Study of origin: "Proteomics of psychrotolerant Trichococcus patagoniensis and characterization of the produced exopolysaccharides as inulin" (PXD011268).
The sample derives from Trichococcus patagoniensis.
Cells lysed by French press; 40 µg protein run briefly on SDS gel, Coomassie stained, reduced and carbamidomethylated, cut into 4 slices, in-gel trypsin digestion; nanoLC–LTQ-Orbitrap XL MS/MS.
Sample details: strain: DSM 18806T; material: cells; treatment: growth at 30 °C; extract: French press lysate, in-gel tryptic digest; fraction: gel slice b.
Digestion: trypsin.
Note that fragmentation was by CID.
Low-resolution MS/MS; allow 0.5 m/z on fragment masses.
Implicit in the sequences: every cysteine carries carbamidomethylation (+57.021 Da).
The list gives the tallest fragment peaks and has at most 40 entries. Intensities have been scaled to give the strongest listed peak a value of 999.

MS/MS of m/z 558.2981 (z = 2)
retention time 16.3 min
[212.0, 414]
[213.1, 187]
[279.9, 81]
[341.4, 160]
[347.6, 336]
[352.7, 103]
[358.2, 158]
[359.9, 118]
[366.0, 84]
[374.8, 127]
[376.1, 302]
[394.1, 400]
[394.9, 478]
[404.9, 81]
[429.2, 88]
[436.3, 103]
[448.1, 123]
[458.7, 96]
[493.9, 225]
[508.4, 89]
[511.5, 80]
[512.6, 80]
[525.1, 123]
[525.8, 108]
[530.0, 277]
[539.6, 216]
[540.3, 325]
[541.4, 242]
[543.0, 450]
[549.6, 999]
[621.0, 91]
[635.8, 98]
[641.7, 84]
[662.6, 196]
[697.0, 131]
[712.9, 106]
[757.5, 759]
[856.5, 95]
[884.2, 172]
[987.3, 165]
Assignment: KMVPEGIEGR 90%
Chemical formula: C47H82N14O15S | Calculated monoisotopic mass: 1114.5805 Da | Error: +1.0 ppm | From protein: Inosine-5'-monophosphate dehydrogenase (guaB, A0A2T5IIF9) | Protein's organism: Trichococcus patagoniensis | Neutral mass: 1114.582 Da
Explained peaks: {"precursor-H2O++": 549.6, "y7": 757.5, "y8": 856.5, "b8": 884.2, "y9": 987.3}